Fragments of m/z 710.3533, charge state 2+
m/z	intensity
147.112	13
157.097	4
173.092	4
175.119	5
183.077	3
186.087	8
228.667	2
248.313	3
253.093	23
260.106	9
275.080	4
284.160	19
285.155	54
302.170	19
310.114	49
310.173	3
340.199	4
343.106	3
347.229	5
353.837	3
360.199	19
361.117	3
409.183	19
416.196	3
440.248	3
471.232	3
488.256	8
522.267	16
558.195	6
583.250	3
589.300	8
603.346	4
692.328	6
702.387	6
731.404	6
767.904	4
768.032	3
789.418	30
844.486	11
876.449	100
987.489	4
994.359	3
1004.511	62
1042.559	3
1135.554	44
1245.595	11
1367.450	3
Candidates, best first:
1. VGQMQSSLTQGQR (confidence 99%)
Modifications: none; Elemental formula: C56H98N20O21S; Mass error: -1.1 ppm; Bonds covered: 10 of 12; From protein: RNA helicase (ddx-27, Q95XM9); Residues: 420-432; Organism: Caenorhabditis elegans
Fragment matches:
b2	157.097
y1	175.119
internal-GQ	186.087
internal-QM	260.106
internal-SLT-H2O	284.160
b3	285.155
internal-SLT	302.170
y3	360.199
b4	416.196
y4-NH3	471.232
y4	488.256
y5	589.300
y6	702.387
y7	789.418
y8	876.449
y9-NH3	987.489
y9	1004.511
y10	1135.554
b12	1245.595

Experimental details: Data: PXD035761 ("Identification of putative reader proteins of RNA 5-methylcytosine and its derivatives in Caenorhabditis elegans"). The sample is from Caenorhabditis elegans. The sample: material: whole worm lysate, RNA bait pulldown; time: gravid adult; medium: NGM plates with E. coli HB101. Digestion was done with trypsin. The instrument in this experiment was Q Exactive. Fragment m/z values are singly charged equivalents where a charge could be assigned, and as recorded otherwise.